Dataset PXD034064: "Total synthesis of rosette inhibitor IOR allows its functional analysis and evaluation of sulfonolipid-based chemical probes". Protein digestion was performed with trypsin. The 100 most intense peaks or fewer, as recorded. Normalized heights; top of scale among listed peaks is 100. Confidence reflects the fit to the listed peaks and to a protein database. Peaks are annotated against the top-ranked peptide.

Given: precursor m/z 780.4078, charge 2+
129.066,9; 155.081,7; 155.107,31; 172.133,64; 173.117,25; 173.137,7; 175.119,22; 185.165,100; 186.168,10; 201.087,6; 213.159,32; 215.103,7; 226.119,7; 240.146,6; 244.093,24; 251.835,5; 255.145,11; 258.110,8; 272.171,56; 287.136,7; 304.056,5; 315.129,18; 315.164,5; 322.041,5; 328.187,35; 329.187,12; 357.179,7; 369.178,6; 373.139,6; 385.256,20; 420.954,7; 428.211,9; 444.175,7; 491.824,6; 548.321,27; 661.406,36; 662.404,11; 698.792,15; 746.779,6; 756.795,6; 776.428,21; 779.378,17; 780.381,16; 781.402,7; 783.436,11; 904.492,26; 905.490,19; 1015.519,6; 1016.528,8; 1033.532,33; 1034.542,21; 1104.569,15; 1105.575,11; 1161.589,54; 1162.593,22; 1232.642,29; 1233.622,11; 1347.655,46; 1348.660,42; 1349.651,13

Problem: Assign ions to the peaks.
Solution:
129.066 int. AG
175.119 y1
185.165 a2
186.168 a2 isotope
201.087 int. AE
213.159 b2
215.103 int. VD
244.093 int. QD
255.145 y2-NH3
258.110 int. EQ
272.171 y2
315.129 int. DAGA
328.187 b3
329.187 b3 isotope
357.179 int. QDI
385.256 y3
444.175 int. AEQD
548.321 y4
661.406 y5
662.404 y5 isotope
776.428 y6
904.492 y7
905.490 y7 isotope
1015.519 y8-H2O
1033.532 y8
1034.542 y8 isotope
1104.569 y9
1105.575 y9 isotope
1161.589 y10
1162.593 y10 isotope
1232.642 y11
1347.655 y12
1348.660 y12 isotope

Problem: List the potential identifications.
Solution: LVDAGAEQDIYLPR
ID confidence: confident

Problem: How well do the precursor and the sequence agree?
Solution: The theoretical m/z is 780.4068, which gives an error of +1.2 ppm.